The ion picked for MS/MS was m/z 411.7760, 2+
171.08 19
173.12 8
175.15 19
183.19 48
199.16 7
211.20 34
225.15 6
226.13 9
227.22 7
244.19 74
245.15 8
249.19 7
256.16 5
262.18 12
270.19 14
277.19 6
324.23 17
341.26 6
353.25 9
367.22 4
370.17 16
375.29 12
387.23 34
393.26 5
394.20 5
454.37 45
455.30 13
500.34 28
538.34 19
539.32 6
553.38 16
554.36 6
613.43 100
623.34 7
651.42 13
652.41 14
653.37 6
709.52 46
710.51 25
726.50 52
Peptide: LGVVPIPK
How sure: 99%
Next best: -
Theoretical neutral mass: 821.5375 Da; Mass error: -0.0 ppm; Intensity explained: 38%; Bond coverage: 5 of 7; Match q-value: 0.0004
Annotation: 244.19 is y2 +PK, 454.37 is y4 +PI, 553.38 is y5 +V, 277.19 is y5^2+, 652.41 is y6 +V, 709.52 is y7 +G, 171.08 is b2 +LG, 270.19 is b3 +V, 226.13 is y2-H2O, 341.26 is a4, 455.30 is y4 iso1, 554.36 is y5 iso1, 653.37 is y6 iso1, 710.51 is y7 iso1

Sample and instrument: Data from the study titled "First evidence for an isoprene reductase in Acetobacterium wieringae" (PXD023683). The sample: organism: enrichment culture (Acetobacterium wieringae and Comamonas sp.); material: cells; medium: H2/bicarbonate minimal medium; treatment: no isoprene; time: 10 days. Proteins were subjected to digestion with trypsin. The measurements used Orbitrap Fusion Lumos as the mass spectrometer and HCD for fragmentation. Fragments were measured at unit resolution, so match them within 0.5 m/z.